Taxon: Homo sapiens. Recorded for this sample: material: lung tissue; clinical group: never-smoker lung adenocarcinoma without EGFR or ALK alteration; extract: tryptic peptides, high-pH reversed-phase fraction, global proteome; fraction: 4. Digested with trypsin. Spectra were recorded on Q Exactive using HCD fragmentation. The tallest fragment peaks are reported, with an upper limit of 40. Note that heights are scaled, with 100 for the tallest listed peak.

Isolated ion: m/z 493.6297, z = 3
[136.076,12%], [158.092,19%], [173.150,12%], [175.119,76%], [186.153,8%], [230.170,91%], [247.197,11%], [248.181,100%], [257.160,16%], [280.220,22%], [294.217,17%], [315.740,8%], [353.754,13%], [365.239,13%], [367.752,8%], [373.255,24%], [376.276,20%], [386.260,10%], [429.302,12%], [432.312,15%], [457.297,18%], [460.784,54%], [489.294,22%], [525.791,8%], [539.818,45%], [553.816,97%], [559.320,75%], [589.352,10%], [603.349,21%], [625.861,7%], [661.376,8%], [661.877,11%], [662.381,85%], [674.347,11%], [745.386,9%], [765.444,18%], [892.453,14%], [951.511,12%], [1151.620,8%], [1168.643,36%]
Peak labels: 175.119 y1 +R | 373.255 y3 +VV | 559.320 y5 +GE | 674.347 y6 +D | 745.386 y7 +A | 892.453 y8 +F | 294.217 b1++ +(+229.16)-K(+229.16) | 367.752 b2++ +F | 460.784 b4++ +AD | 489.294 b5++ +G | 553.816 b6++ +E | 603.349 b7++ +V | 158.092 y1-NH3 | 257.160 y2-NH3 | 230.170 cleaved tag
Match: (+229.16)-K(+229.16)FADGEVVR, firm, 99%
PTMs: a TMT 6/10/11-plex tag on the N-terminus and a TMT 6/10/11-plex tag on K1
Molecular formula: C61[13C]8H113N15[15N]2O18
Error: +1.0 ppm
Explained intensity: 51%
Bonds covered: 8 of 8
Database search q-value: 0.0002
Species: Homo sapiens
Residues the ladder does not order: none